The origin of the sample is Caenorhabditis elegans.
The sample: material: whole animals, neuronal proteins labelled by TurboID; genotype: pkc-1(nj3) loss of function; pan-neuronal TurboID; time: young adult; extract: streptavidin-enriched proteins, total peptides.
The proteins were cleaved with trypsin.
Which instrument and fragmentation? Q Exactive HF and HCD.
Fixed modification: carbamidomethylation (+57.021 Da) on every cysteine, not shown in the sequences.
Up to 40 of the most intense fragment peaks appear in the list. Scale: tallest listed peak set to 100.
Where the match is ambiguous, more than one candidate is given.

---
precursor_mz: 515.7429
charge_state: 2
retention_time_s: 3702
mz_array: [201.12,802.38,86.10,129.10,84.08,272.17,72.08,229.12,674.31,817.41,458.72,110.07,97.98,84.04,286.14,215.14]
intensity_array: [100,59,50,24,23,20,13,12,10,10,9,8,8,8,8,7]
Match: DIGADSAEPR [high]
Molecular formula: C41H67N13O18 | Theoretical neutral mass: 1029.4727 Da | Share of listed intensity explained: 72% | Cleavages seen: 4 of 9 | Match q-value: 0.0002 | Protein's organism: Caenorhabditis elegans | Order not fixed by the main ion series: D1-I2, D5-E8, P9-R10
Fragment matches: E-H2O immonium 84.04, L/I immonium 86.10, a2 201.12, b2 229.12, y2 272.17, b3 286.14, y6 674.31, y8 802.38